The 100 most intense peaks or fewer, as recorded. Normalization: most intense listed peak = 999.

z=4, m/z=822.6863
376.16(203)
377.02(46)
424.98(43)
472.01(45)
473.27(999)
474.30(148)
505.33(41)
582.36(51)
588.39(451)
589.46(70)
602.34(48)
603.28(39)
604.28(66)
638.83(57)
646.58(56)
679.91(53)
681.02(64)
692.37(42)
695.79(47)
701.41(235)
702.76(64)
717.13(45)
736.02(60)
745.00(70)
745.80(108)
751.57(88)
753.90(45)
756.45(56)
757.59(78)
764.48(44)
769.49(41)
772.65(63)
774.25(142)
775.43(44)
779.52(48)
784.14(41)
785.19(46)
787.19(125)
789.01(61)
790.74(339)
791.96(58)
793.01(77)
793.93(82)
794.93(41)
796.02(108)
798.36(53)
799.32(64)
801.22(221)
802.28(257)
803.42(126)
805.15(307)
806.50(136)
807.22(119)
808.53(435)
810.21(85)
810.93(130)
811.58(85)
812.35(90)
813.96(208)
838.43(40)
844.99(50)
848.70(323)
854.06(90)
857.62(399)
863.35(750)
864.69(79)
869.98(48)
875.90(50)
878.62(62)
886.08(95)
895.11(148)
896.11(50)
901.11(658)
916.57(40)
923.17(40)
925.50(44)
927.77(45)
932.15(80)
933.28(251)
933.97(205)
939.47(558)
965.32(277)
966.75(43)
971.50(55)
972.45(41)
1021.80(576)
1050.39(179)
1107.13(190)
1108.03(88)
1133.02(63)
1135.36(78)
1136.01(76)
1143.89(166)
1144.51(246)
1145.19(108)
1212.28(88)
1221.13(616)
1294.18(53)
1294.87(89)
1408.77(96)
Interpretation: [+229.1629]-IEGYEDQVLITEHGDLGNGK[+42.0106]FLDPK[+229.1629] [secure, 99%]
Chemical formula: C142[13C]8H233N33[15N]2O47 | Precursor mass error: +1.0 ppm | Share of listed intensity explained: 41% | Bond coverage: 11 of 24 | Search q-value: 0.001 | Precursor neutral mass: 3286.716 Da
Ion assignments:
y1 376.16
y2 473.27
y3 588.39
y4 701.41
y5 848.70
b4 692.37
b12^2 810.21
b15^2 965.32
b16^2 1021.80
b17^2 1050.39
b18^2 1107.13
b21^2 1294.18
b21^3 863.35
b22^3 901.11
b23^3 or y23^3 939.47
y1 iso1 377.02
y2 iso1 474.30
y3 iso1 589.46

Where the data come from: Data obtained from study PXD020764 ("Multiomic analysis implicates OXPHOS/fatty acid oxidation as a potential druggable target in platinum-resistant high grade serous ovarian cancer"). The sample derives from Homo sapiens. Cleaved with trypsin. Tandem mass spectra were obtained on Orbitrap Fusion by means of CID fragmentation. Fragment tolerance: 0.5 m/z.